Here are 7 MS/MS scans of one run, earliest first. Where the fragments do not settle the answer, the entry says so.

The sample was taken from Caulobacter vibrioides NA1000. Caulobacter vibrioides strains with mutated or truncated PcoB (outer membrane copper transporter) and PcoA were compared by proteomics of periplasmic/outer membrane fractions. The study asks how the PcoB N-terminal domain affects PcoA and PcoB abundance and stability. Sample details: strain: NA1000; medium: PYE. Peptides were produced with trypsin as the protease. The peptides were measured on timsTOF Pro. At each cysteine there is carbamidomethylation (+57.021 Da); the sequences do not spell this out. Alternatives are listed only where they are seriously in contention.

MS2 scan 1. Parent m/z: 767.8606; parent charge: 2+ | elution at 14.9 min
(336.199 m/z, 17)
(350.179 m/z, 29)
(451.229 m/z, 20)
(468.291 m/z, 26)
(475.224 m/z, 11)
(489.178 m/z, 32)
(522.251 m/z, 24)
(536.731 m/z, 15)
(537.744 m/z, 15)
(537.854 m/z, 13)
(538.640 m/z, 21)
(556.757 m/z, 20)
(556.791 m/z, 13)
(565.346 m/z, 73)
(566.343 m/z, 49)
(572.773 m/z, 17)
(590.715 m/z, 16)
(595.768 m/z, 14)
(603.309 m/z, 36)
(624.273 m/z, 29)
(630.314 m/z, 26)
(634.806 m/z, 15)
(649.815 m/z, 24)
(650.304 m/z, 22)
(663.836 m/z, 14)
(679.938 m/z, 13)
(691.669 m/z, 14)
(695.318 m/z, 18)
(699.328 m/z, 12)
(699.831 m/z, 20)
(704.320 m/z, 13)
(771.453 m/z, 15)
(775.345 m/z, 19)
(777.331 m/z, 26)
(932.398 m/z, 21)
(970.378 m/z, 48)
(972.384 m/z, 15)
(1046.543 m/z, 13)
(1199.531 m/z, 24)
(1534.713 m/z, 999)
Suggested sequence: HVVDATHGDPHALK + a potassium ion in place of a proton (+37.956 Da) (site open) (low, 40%) or none of these (low, 60%)
Fragment assignments:
(336.199 m/z, 17) "b3"
(350.179 m/z, 29) "none"
(451.229 m/z, 20) "none"
(468.291 m/z, 26) "y4"
(475.224 m/z, 11) "none"
(489.178 m/z, 32) "b4"
(522.251 m/z, 24) "none"
(536.731 m/z, 15) "none"
(537.744 m/z, 15) "none"
(537.854 m/z, 13) "none"
(538.640 m/z, 21) "none"
(556.757 m/z, 20) "none"
(556.791 m/z, 13) "none"
(565.346 m/z, 73) "y5"
(566.343 m/z, 49) "none"
(572.773 m/z, 17) "none"
(590.715 m/z, 16) "none"
(595.768 m/z, 14) "none"
(603.309 m/z, 36) "none"
(624.273 m/z, 29) "none"
(630.314 m/z, 26) "none"
(634.806 m/z, 15) "none"
(649.815 m/z, 24) "none"
(650.304 m/z, 22) "none"
(663.836 m/z, 14) "none"
(679.938 m/z, 13) "none"
(691.669 m/z, 14) "none"
(695.318 m/z, 18) "none"
(699.328 m/z, 12) "y13^2"
(699.831 m/z, 20) "y13^2 13C"
(704.320 m/z, 13) "none"
(771.453 m/z, 15) "none"
(775.345 m/z, 19) "none"
(777.331 m/z, 26) "none"
(932.398 m/z, 21) "none"
(970.378 m/z, 48) "b9"
(972.384 m/z, 15) "none"
(1046.543 m/z, 13) "y10"
(1199.531 m/z, 24) "y11"
(1534.713 m/z, 999) "parent"

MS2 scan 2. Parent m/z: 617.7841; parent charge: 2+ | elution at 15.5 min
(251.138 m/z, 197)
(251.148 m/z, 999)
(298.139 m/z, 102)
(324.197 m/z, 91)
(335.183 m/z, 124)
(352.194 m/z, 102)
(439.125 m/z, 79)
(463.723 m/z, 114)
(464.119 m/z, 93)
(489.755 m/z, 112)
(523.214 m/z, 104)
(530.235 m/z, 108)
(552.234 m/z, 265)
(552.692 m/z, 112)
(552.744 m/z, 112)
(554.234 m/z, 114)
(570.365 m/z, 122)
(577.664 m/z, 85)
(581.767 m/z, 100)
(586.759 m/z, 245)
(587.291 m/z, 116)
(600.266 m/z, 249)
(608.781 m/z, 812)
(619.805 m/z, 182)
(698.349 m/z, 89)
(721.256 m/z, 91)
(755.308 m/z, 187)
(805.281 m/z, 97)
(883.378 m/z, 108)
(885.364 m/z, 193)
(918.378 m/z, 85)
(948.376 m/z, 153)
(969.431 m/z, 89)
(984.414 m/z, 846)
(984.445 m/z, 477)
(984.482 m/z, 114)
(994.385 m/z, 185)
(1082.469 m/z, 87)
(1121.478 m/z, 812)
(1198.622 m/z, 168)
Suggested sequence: LHTGAYCDAAR (high, 99%)
Molecular formula: C51H79N17O17S
Calculated mass: 1233.5561 Da
Protein's organism: Caulobacter vibrioides
Fragment assignments:
(251.138 m/z, 197) "none"
(251.148 m/z, 999) "b2"
(298.139 m/z, 102) "none"
(324.197 m/z, 91) "a3"
(335.183 m/z, 124) "none"
(352.194 m/z, 102) "b3"
(439.125 m/z, 79) "int. YCD"
(463.723 m/z, 114) "none"
(464.119 m/z, 93) "none"
(489.755 m/z, 112) "none"
(523.214 m/z, 104) "none"
(530.235 m/z, 108) "none"
(552.234 m/z, 265) "y10-H2O^2"
(552.692 m/z, 112) "none"
(552.744 m/z, 112) "none"
(554.234 m/z, 114) "none"
(570.365 m/z, 122) "none"
(577.664 m/z, 85) "none"
(581.767 m/z, 100) "none"
(586.759 m/z, 245) "none"
(587.291 m/z, 116) "none"
(600.266 m/z, 249) "none"
(608.781 m/z, 812) "parent-H2O^2"
(619.805 m/z, 182) "none"
(698.349 m/z, 89) "none"
(721.256 m/z, 91) "none"
(755.308 m/z, 187) "y6"
(805.281 m/z, 97) "none"
(883.378 m/z, 108) "y8"
(885.364 m/z, 193) "none"
(918.378 m/z, 85) "b8"
(948.376 m/z, 153) "none"
(969.431 m/z, 89) "none"
(984.414 m/z, 846) "y9"
(984.445 m/z, 477) "none"
(984.482 m/z, 114) "none"
(994.385 m/z, 185) "none"
(1082.469 m/z, 87) "none"
(1121.478 m/z, 812) "y10"
(1198.622 m/z, 168) "none"

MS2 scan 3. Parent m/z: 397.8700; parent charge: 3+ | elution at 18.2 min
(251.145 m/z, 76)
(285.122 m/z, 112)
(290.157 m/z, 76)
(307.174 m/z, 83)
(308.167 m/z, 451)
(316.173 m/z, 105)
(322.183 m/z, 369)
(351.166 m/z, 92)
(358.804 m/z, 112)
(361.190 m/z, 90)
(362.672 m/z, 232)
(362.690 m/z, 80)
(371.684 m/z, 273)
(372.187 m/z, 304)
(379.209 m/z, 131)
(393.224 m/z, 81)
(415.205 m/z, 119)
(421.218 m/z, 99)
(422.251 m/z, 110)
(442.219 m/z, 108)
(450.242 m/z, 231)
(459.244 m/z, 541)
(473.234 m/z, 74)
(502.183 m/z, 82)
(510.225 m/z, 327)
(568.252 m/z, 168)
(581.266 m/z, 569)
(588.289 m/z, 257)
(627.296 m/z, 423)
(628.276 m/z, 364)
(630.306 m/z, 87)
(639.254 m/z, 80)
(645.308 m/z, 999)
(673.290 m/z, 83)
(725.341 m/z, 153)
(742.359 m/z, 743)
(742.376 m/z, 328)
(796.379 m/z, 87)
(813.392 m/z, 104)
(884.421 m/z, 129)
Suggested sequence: GHLAAPGEHFR (high, 99%)
Molecular formula: C53H78N18O14
Calculated mass: 1190.5945 Da
Protein's organism: Caulobacter vibrioides
Fragment assignments:
(251.145 m/z, 76) "none"
(285.122 m/z, 112) "none"
(290.157 m/z, 76) "b3-H2O"
(307.174 m/z, 83) "none"
(308.167 m/z, 451) "b3"
(316.173 m/z, 105) "none"
(322.183 m/z, 369) "y2"
(351.166 m/z, 92) "none"
(358.804 m/z, 112) "none"
(361.190 m/z, 90) "b4-H2O"
(362.672 m/z, 232) "y6-H2O^2"
(362.690 m/z, 80) "none"
(371.684 m/z, 273) "y6^2"
(372.187 m/z, 304) "none"
(379.209 m/z, 131) "b4"
(393.224 m/z, 81) "int. HLAA"
(415.205 m/z, 119) "none"
(421.218 m/z, 99) "none"
(422.251 m/z, 110) "a5"
(442.219 m/z, 108) "y3-NH3"
(450.242 m/z, 231) "b5"
(459.244 m/z, 541) "y3"
(473.234 m/z, 74) "none"
(502.183 m/z, 82) "none"
(510.225 m/z, 327) "none"
(568.252 m/z, 168) "int. PGEHF"
(581.266 m/z, 569) "none"
(588.289 m/z, 257) "y4"
(627.296 m/z, 423) "y5-H2O"
(628.276 m/z, 364) "y5-NH3"
(630.306 m/z, 87) "none"
(639.254 m/z, 80) "none"
(645.308 m/z, 999) "y5"
(673.290 m/z, 83) "none"
(725.341 m/z, 153) "y6-NH3"
(742.359 m/z, 743) "y6"
(742.376 m/z, 328) "none"
(796.379 m/z, 87) "y7-NH3"
(813.392 m/z, 104) "y7"
(884.421 m/z, 129) "y8"

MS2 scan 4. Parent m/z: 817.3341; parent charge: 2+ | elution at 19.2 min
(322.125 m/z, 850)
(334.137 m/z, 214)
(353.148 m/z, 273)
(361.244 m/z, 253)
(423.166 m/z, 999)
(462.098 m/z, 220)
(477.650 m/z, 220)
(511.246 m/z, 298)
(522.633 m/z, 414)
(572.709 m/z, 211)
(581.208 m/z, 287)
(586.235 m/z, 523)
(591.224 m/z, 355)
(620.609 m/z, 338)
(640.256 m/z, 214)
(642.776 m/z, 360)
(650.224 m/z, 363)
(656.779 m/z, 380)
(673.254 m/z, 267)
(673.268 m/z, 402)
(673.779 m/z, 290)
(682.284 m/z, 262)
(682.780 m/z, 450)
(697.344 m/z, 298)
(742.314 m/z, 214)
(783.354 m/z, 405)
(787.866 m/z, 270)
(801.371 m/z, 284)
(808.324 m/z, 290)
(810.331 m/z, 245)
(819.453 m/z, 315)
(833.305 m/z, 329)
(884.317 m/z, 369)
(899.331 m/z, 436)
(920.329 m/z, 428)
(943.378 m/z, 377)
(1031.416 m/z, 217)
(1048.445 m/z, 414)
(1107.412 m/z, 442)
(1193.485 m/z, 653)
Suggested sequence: ISAAADGQSCSYTSSE (fairly high, 90%)
Molecular formula: C64H100N18O30S
Calculated mass: 1632.6573 Da
Protein's organism: Caulobacter vibrioides
Fragment assignments:
(322.125 m/z, 850) "y3"
(334.137 m/z, 214) "none"
(353.148 m/z, 273) "none"
(361.244 m/z, 253) "none"
(423.166 m/z, 999) "y4"
(462.098 m/z, 220) "none"
(477.650 m/z, 220) "none"
(511.246 m/z, 298) "b6-H2O"
(522.633 m/z, 414) "none"
(572.709 m/z, 211) "none"
(581.208 m/z, 287) "none"
(586.235 m/z, 523) "y5"
(591.224 m/z, 355) "none"
(620.609 m/z, 338) "none"
(640.256 m/z, 214) "none"
(642.776 m/z, 360) "none"
(650.224 m/z, 363) "none"
(656.779 m/z, 380) "none"
(673.254 m/z, 267) "none"
(673.268 m/z, 402) "y6"
(673.779 m/z, 290) "none"
(682.284 m/z, 262) "none"
(682.780 m/z, 450) "none"
(697.344 m/z, 298) "none"
(742.314 m/z, 214) "none"
(783.354 m/z, 405) "b9-H2O"
(787.866 m/z, 270) "none"
(801.371 m/z, 284) "b9"
(808.324 m/z, 290) "parent-H2O^2"
(810.331 m/z, 245) "none"
(819.453 m/z, 315) "none"
(833.305 m/z, 329) "y7"
(884.317 m/z, 369) "none"
(899.331 m/z, 436) "none"
(920.329 m/z, 428) "y8"
(943.378 m/z, 377) "b10-H2O"
(1031.416 m/z, 217) "b11-NH3"
(1048.445 m/z, 414) "b11"
(1107.412 m/z, 442) "none"
(1193.485 m/z, 653) "b12-H2O"

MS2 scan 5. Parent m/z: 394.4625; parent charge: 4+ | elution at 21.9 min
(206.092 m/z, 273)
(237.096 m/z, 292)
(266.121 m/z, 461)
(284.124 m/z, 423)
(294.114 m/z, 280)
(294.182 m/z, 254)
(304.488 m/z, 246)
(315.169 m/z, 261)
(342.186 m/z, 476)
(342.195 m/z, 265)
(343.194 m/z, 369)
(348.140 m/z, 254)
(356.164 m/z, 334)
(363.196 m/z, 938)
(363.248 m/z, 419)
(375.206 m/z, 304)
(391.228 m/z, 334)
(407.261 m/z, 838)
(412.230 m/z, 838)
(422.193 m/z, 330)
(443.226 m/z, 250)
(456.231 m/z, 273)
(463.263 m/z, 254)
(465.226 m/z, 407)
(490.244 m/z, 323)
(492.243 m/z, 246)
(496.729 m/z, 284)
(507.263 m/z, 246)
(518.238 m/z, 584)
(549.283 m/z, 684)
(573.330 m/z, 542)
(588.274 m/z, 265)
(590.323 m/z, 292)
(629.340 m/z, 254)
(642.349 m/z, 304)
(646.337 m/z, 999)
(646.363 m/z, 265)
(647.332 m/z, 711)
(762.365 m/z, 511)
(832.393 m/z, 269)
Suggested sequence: APPPVLAPADPHAGHK (fairly high, 85%) or none of these (very low, 15%)
Molecular formula: C72H111N21O19
Calculated mass: 1573.8365 Da
Protein's organism: Caulobacter vibrioides
Fragment assignments:
(206.092 m/z, 273) "none"
(237.096 m/z, 292) "none"
(266.121 m/z, 461) "int. HAG"
(284.124 m/z, 423) "none"
(294.114 m/z, 280) "none"
(294.182 m/z, 254) "none"
(304.488 m/z, 246) "none"
(315.169 m/z, 261) "none"
(342.186 m/z, 476) "none"
(342.195 m/z, 265) "none"
(343.194 m/z, 369) "none"
(348.140 m/z, 254) "none"
(356.164 m/z, 334) "none"
(363.196 m/z, 938) "b4"
(363.248 m/z, 419) "none"
(375.206 m/z, 304) "none"
(391.228 m/z, 334) "int. PPPV"
(407.261 m/z, 838) "int. PPVL"
(412.230 m/z, 838) "y4"
(422.193 m/z, 330) "none"
(443.226 m/z, 250) "none"
(456.231 m/z, 273) "none"
(463.263 m/z, 254) "none"
(465.226 m/z, 407) "y9^2"
(490.244 m/z, 323) "none"
(492.243 m/z, 246) "none"
(496.729 m/z, 284) "none"
(507.263 m/z, 246) "none"
(518.238 m/z, 584) "none"
(549.283 m/z, 684) "y5"
(573.330 m/z, 542) "none"
(588.274 m/z, 265) "none"
(590.323 m/z, 292) "none"
(629.340 m/z, 254) "none"
(642.349 m/z, 304) "none"
(646.337 m/z, 999) "y6"
(646.363 m/z, 265) "none"
(647.332 m/z, 711) "none"
(762.365 m/z, 511) "none"
(832.393 m/z, 269) "y8"

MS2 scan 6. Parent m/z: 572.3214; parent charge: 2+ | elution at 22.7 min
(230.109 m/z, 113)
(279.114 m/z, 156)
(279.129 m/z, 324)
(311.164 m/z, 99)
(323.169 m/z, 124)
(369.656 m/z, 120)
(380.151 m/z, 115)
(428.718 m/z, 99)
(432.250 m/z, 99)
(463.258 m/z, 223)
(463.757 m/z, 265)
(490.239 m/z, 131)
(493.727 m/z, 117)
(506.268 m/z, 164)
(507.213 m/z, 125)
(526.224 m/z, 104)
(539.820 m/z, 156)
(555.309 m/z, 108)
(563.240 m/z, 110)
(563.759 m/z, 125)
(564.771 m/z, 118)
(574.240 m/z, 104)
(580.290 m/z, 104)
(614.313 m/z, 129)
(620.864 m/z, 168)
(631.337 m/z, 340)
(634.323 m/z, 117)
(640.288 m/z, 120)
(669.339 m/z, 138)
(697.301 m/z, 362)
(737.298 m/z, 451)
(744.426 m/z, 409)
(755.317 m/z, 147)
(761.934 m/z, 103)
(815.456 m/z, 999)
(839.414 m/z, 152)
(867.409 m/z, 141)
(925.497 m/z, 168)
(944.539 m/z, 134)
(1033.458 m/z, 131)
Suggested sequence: VTQALDQAGIK (medium, 75%) or none of these (very low, 25%)
Fragment assignments:
(230.109 m/z, 113) "none"
(279.114 m/z, 156) "none"
(279.129 m/z, 324) "none"
(311.164 m/z, 99) "none"
(323.169 m/z, 124) "none"
(369.656 m/z, 120) "none"
(380.151 m/z, 115) "none"
(428.718 m/z, 99) "none"
(432.250 m/z, 99) "none"
(463.258 m/z, 223) "y9-H2O^2"
(463.757 m/z, 265) "y9-NH3^2"
(490.239 m/z, 131) "none"
(493.727 m/z, 117) "none"
(506.268 m/z, 164) "none"
(507.213 m/z, 125) "none"
(526.224 m/z, 104) "none"
(539.820 m/z, 156) "none"
(555.309 m/z, 108) "none"
(563.240 m/z, 110) "none"
(563.759 m/z, 125) "none"
(564.771 m/z, 118) "none"
(574.240 m/z, 104) "none"
(580.290 m/z, 104) "none"
(614.313 m/z, 129) "y6-NH3"
(620.864 m/z, 168) "none"
(631.337 m/z, 340) "y6"
(634.323 m/z, 117) "none"
(640.288 m/z, 120) "none"
(669.339 m/z, 138) "none"
(697.301 m/z, 362) "none"
(737.298 m/z, 451) "none"
(744.426 m/z, 409) "y7"
(755.317 m/z, 147) "none"
(761.934 m/z, 103) "none"
(815.456 m/z, 999) "y8"
(839.414 m/z, 152) "none"
(867.409 m/z, 141) "b9-NH3"
(925.497 m/z, 168) "y9-H2O"
(944.539 m/z, 134) "none"
(1033.458 m/z, 131) "none"

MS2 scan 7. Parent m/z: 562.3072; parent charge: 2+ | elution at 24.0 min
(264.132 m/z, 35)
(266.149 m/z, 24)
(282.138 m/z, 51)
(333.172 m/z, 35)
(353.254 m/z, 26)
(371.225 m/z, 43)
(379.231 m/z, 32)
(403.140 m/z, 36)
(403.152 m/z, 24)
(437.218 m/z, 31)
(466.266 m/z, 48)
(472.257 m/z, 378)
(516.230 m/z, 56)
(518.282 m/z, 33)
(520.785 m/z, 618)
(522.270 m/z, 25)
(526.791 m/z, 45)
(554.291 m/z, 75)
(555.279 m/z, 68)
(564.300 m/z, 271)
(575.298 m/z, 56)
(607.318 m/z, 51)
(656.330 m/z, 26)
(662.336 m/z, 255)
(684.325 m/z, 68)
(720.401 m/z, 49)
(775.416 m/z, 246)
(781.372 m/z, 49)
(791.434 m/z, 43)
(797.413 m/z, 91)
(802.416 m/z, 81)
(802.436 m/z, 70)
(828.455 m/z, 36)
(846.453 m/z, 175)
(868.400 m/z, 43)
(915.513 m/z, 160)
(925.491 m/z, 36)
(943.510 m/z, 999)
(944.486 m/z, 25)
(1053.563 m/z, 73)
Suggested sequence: no confident match